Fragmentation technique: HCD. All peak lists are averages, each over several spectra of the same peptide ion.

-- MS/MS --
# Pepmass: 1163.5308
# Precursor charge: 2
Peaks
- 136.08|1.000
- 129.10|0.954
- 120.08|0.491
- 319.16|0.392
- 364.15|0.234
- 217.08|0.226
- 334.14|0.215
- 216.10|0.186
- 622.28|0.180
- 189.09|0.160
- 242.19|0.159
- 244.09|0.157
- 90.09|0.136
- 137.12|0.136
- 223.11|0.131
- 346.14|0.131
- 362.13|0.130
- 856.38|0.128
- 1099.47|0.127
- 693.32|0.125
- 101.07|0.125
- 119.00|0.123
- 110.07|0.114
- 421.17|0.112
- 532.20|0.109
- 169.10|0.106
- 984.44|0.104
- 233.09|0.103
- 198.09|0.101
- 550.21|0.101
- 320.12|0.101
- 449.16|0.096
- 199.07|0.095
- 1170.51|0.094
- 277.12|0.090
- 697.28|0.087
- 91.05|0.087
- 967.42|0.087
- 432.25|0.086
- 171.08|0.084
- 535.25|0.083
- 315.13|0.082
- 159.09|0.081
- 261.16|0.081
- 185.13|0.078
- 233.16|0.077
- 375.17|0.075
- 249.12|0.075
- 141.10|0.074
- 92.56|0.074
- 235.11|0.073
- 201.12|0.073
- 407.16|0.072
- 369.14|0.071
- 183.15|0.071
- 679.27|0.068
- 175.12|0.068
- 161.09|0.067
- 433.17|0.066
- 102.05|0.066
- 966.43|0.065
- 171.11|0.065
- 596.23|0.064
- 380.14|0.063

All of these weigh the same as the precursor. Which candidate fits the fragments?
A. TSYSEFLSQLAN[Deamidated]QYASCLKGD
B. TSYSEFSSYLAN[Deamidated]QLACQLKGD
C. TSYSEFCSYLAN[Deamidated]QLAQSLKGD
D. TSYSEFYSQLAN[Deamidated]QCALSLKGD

A, i.e. TSYSEFLSQLAN[Deamidated]QYASCLKGD. In terms of matched b and y ions, the counts are 10 for A, 3 for B, 3 for C and 3 for D.

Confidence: 0.99
Peak assignments:
imm(Y) 136.08
imm(F) 120.08
y3+ 319.16
internal SEF 364.15
internal SE 217.08
b3-H2O+ 334.14
internal SQ 216.10
y6+ 622.28
b2+ 189.09
internal LK 242.19
internal N[Deamidated]Q 244.09
internal SEF-H2O 346.14
internal YSE-H2O 362.13
y8+ 856.38
y10+ 1099.47
y7+ 693.32
imm(Q) 101.07
b4-H2O+ 421.17
y9+ 984.44
internal SQ-H2O 198.09
b5-H2O+ 550.21
internal SE-H2O 199.07
y11+ 1170.51
internal EF 277.12
b6-H2O+ 697.28
y9-NH3+ 967.42
y4+ 432.25
b2-H2O+ 171.08
y5+ 535.25
internal AN[Deamidated]Q 315.13
internal FL 261.16
internal LA 185.13
internal FL-CO 233.16
internal ASCL 375.17
internal EF-CO 249.12
internal YA 235.11
internal LS 201.12
internal N[Deamidated]QY 407.16
a2+ 161.09
imm(E) 102.05
y9-H2O+ 966.43
internal YSE 380.14